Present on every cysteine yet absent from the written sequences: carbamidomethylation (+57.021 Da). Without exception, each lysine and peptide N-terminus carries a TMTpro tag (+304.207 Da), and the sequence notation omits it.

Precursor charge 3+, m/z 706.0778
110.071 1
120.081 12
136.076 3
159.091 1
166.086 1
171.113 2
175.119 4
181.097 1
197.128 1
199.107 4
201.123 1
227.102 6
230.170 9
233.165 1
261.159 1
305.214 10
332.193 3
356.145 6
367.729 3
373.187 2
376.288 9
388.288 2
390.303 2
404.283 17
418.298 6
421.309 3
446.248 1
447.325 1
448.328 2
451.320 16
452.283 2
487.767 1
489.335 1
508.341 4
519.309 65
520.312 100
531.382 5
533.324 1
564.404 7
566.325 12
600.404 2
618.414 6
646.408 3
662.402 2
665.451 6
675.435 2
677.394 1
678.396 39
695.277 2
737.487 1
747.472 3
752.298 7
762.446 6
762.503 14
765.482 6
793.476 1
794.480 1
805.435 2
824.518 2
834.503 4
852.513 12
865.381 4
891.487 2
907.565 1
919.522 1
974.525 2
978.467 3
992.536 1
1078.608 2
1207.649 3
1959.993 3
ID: LLSFSPEEFPTLK (confident, 99%)
Modified residues: only the fixed ones
Chemical formula: C88[13C]14H160N16[15N]4O27
Calculated monoisotopic mass: 2115.2113 Da
Precursor mass error: +0.1 ppm
From protein: Protein PRRC2B (Prrc2b, Q7TPM1)
Protein's organism: Mus musculus
Order taken from the database: P6-E7
What each peak is: 451.32 [y1], 564.40 [y2], 665.45 [y3], 762.50 [y4], 418.30 [b1], 531.38 [b2], 618.41 [b3], 765.48 [b4], 852.51 [b5], 1078.61 [b7], 1207.65 [b8], 600.40 [b3-H2O], 747.47 [b4-H2O], 834.50 [b5-H2O], 390.30 [a1], 737.49 [a4], 824.52 [a5], 356.15 [internal PEE], 120.08 [immonium F], 305.21 [tag ion]
Probable co-eluting peptide: FNPVETFLLGSCASDR/3 at m/z 706.36, with 175.12 [y1], 566.33 [b2], 695.28 [y6], 752.30 [y7], 762.45 [b4], 865.38 [y8], 891.49 [b5], 978.47 [y9], 992.54 [b6]

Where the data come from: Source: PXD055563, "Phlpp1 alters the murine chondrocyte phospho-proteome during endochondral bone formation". The sample comes from Mus musculus. Proteolysis: trypsin. Analysis was carried out on Orbitrap Fusion Lumos.